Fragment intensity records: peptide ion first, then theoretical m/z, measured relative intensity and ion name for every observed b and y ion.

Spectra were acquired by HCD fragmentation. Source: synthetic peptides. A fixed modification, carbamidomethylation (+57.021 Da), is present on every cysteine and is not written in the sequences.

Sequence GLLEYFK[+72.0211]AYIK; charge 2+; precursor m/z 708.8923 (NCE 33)
147.113	28	y1
171.113	46	b2
260.197	19	y2
284.197	36	b3
413.239	9	b4
421.245	4	y6^2+
423.260	32	y3
494.297	40	y4
502.776	3	y7^2+
694.413	46	y5
841.482	68	y6
1004.545	100	y7
1133.588	62	y8
1246.672	19	y9

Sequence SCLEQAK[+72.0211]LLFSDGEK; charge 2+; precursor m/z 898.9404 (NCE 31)
147.113	84	y1
333.177	41	y3
448.204	33	y4
490.197	6	b4
535.236	53	y5
631.826	7	b10^2+
682.304	46	y6
689.292	4	b6
775.409	18	y13^2+
795.388	59	y7
1108.589	100	y9
1179.626	54	y10
1262.645	3	b10
1307.684	17	y11
1436.727	3	y12
1549.811	14	y13

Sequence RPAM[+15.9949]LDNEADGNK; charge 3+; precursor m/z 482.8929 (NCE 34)
131.081	9	y2^2+
147.113	100	y1
236.620	20	b4^2+
254.161	17	b2
261.156	12	y2
318.177	19	y3
325.198	36	b3
433.204	25	y4
472.234	26	b4
504.241	24	y5
700.345	13	b6

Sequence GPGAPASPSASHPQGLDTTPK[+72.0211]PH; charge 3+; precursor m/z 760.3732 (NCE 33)
155.081	21	b2
156.077	22	y1
212.103	57	b3
227.126	3	y3^2+
253.130	100	y2
283.140	43	b4
380.193	4	b5
451.230	3	b6
453.246	3	y3
550.298	23	y4
631.822	4	y11^2+
743.868	3	y13^2+
752.394	19	y6
764.363	2	b17^2+
867.421	3	y7
871.429	4	y16^2+
880.416	2	b11
914.945	4	y17^2+
998.990	10	y19^2+
1017.475	3	b12
1037.526	6	y9
1262.638	19	y11
1486.729	2	y13

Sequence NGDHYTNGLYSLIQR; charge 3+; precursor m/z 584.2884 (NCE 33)
172.072	3	b2
175.119	28	y1
303.178	13	y2
401.659	2	b7^2+
416.262	46	y3
424.158	7	b4
430.170	4	b8^2+
529.346	33	y4
587.221	11	b5
616.378	99	y5
688.269	8	b6
779.441	100	y6
802.311	5	b7
859.333	74	b8
892.525	3	y7
949.547	2	y8
972.417	31	b9

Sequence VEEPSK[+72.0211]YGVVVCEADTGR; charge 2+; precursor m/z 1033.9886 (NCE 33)
175.119	14	y1
229.118	41	b2
232.140	7	y2
333.188	100	y3
358.161	12	b3
448.215	15	y4
519.252	23	y5
648.295	14	y6
742.362	8	b6
962.447	6	b8
1061.515	3	b9
1162.552	27	y11

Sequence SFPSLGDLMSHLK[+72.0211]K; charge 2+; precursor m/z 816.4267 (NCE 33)
147.113	37	y1
235.108	22	b2
347.229	27	y2
460.313	16	y3
597.372	17	y4
607.334	13	y10^2+
650.850	15	y11^2+
684.404	24	y5
699.376	100	y12^2+
815.444	34	y6
928.528	31	y7
1100.577	88	y9
1213.661	35	y10
1300.693	40	y11
1397.746	44	y12

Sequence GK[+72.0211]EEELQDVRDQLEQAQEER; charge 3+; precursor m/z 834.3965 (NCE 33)
175.119	19	y1
258.145	60	b2
304.162	16	y2
387.187	19	b3
516.230	3	b4
561.263	4	y4
632.300	10	y5
645.273	3	b5
701.339	19	y11^2+
750.874	79	y12^2+
760.358	12	y6
808.387	28	y13^2+
872.416	34	y14^2+
889.401	15	y7
928.958	42	y15^2+
993.480	35	y16^2+
1002.485	7	y8
1058.001	59	y17^2+
1122.522	100	y18^2+
1130.544	10	y9
1245.571	8	y10

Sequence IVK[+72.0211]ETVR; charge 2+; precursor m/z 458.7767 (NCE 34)
175.119	8	y1
213.160	5	b2
352.701	8	y5^2+
375.235	15	y3
413.276	2	b3
504.278	25	y4
542.318	1	b4
643.366	1	b5
704.394	100	y5

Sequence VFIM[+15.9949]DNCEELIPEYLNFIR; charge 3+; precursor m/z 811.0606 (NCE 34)
175.119	22	y1
247.144	4	b2
288.203	8	y2
435.271	3	y3
507.264	4	b4
526.282	13	y8^2+
549.314	7	y4
622.291	3	b5
662.398	9	y5
736.333	5	b6
825.462	33	y6
954.504	12	y7
1051.557	100	y8
1164.641	4	y9

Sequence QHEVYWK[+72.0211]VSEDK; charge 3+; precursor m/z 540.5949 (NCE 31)
147.113	68	y1
239.611	6	y4^2+
247.622	1	b4^2+
262.140	53	y2
266.125	10	b2
289.145	2	y5^2+
329.153	14	b5^2+
391.182	13	y3
395.167	39	b3
478.214	71	y4
482.243	2	y7^2+
494.236	16	b4
577.283	100	y5
657.299	28	b5
737.336	2	b11^2+
777.399	31	y6
843.378	25	b6
963.478	8	y7
1043.495	4	b7
1225.610	2	y9

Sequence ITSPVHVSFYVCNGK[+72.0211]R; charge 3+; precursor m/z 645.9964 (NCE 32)
175.119	100	y1
215.139	72	b2
367.713	7	b7^2+
375.235	18	y2
432.257	16	y3
546.299	96	y4
566.295	6	b10^2+
635.351	8	b6
706.330	18	y5
752.866	16	b13^2+
817.909	18	y13^2+
881.435	26	b15^2+
968.520	21	b9
1131.583	28	b10
1230.652	9	b11